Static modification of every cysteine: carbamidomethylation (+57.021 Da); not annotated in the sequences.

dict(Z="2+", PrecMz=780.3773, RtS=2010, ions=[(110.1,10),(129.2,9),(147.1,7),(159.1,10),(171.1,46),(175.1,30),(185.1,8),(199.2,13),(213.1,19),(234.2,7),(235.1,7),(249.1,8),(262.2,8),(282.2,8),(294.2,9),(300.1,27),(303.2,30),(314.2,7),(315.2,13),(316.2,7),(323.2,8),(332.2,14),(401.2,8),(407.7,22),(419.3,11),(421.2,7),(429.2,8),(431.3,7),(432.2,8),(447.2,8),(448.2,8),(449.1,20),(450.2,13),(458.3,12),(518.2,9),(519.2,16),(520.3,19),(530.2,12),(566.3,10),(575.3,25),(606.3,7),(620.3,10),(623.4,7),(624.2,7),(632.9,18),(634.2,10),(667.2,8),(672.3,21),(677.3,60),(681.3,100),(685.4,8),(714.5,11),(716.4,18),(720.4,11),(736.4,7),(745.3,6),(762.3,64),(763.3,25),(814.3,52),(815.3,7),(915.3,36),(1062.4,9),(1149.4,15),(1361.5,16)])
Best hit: VVPDSFTHGTSEQR (confidence 99%)
Modified residues: none; Calculated mass: 1558.7376 Da; Error: +1.6 ppm; Share of listed intensity explained: 51%; Bond coverage: 12 of 13; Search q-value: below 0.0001; Precursor neutral mass: 1558.740 Da
Fragment ions: {"y1": 175.1, "y2": 303.2, "y3": 432.2, "y4": 519.2, "y5": 620.3, "y6": 677.3, "y7": 814.3, "y7(2+)": 407.7, "y8": 915.3, "y8(2+)": 458.3, "y9": 1062.4, "y10": 1149.4, "y10(2+)": 575.3, "y11(2+)": 632.9, "y12": 1361.5, "y12(2+)": 681.3, "b2": 199.2, "a2": 171.1, "imm H": 110.1, "y7 13C": 815.3}

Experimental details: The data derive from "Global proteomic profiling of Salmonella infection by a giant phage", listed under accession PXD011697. The sample derives from Salmonella phage SPN3US. Sample details: material: cells; medium: M9CA medium with glucose. Cleaved with trypsin. Acquired on Orbitrap Fusion Lumos. Low-resolution MS/MS; allow 0.5 m/z on fragment masses.